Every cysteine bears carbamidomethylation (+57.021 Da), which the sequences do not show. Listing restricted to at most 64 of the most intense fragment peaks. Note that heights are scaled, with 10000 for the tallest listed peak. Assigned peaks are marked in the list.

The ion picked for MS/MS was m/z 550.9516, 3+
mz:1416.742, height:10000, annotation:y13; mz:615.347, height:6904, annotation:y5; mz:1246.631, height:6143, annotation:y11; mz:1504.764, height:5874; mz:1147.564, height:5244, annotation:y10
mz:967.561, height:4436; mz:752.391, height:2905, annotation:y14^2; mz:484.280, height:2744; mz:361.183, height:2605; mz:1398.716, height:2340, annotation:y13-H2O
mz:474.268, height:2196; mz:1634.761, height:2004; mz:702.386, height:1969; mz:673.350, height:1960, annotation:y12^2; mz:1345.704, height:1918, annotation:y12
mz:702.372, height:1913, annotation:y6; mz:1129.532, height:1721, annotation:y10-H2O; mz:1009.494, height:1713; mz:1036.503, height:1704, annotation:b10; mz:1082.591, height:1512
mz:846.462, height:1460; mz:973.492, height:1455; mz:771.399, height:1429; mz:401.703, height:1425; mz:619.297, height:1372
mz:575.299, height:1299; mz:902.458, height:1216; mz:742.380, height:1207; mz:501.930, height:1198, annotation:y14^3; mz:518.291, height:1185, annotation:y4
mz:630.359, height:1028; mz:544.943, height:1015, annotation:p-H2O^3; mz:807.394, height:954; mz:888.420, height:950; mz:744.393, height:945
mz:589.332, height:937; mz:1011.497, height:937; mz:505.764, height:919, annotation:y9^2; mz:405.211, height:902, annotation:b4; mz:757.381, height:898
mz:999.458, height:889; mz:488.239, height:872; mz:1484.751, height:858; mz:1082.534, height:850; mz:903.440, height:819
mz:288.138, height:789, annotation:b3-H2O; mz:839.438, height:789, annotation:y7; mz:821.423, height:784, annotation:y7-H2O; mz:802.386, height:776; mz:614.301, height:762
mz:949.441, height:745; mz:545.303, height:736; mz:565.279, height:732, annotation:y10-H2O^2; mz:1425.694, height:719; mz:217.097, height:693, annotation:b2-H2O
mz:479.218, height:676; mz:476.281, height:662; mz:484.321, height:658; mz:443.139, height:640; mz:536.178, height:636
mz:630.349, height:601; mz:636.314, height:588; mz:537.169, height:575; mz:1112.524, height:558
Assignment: FSAVVHGNHSPETLR
Est. probability: 99%
Lower-ranked matches: none in contention
Modifications: none
Formula: C72H111N23O22
Theoretical neutral mass: 1649.8274 Da
Mass error: +3.4 ppm
Matched intensity: 48%
Cleavages seen: 10 of 14
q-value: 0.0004
Stretches of unproven order: G7-N8, E12-R15

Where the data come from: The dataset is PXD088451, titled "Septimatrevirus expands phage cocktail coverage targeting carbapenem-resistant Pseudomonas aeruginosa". The digest was prepared with trypsin. Instrument | timsTOF HT.